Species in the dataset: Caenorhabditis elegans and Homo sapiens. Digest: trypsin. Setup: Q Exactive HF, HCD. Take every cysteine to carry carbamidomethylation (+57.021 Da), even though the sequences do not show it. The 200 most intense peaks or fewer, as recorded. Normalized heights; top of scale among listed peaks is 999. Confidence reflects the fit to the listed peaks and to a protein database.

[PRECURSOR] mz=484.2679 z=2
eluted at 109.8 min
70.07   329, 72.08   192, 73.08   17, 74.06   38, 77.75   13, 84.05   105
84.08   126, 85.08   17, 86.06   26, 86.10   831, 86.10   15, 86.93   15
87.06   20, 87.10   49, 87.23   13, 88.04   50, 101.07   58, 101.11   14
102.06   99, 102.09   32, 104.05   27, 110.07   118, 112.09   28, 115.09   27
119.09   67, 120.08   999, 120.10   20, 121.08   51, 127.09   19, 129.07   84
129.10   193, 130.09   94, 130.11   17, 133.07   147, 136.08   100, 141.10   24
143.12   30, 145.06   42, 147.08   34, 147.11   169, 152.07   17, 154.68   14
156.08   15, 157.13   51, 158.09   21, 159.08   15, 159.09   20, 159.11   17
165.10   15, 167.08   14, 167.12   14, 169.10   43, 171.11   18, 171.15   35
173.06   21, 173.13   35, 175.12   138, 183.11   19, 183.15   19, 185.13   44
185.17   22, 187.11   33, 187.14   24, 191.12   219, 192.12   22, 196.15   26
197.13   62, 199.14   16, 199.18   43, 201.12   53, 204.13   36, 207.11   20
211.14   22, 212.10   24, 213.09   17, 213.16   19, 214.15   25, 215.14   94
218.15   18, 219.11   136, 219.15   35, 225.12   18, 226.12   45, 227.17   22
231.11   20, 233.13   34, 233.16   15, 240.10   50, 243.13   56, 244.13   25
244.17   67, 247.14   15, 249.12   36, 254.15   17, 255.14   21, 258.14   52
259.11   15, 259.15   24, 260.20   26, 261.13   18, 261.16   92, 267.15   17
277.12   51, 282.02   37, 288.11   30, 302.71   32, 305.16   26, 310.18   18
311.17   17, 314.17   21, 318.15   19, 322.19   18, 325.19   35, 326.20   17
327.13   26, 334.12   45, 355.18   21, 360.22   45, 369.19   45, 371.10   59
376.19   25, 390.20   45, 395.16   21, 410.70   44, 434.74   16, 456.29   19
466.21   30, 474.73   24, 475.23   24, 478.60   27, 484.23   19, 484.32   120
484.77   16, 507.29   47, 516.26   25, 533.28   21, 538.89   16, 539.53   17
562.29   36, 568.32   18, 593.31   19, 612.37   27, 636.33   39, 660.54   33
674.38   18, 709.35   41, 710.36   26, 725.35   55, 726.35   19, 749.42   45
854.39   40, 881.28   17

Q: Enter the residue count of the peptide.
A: The peptide has 8 residues.

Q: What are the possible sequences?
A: FALEFVNK
Confidence: very strong, 99%

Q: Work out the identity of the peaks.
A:
72.08  imm(V)
73.08  imm(V) isotope
84.05  imm(E-H2O)
84.08  imm(K-NH3)
85.08  imm(K-NH3) isotope
86.10  imm(L/I)
87.06  imm(N)
101.11  imm(K)
102.06  imm(E)
120.08  imm(F)
121.08  imm(F) isotope
129.10  y1-H2O
130.09  y1-NH3
130.11  y1-H2O isotope
147.11  y1
157.13  internal-AL-CO
185.13  internal-AL
191.12  a2
192.12  a2 isotope
215.14  internal-LE-CO
219.11  b2
219.15  internal-FV-CO
225.12  internal-LE-H2O
243.13  internal-LE
244.13  y2-NH3
247.14  internal-FV
249.12  internal-EF-CO
259.11  internal-EF-H2O
261.16  y2
277.12  internal-EF
314.17  internal-ALE
360.22  y3
390.20  internal-LEF
507.29  y4
636.33  y5
749.42  y6

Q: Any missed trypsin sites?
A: None.

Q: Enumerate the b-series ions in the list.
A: b2.

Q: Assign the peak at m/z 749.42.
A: For m/z 749.42, the assignment is y6: the last 6 residues (LEFVNK), charge 1+.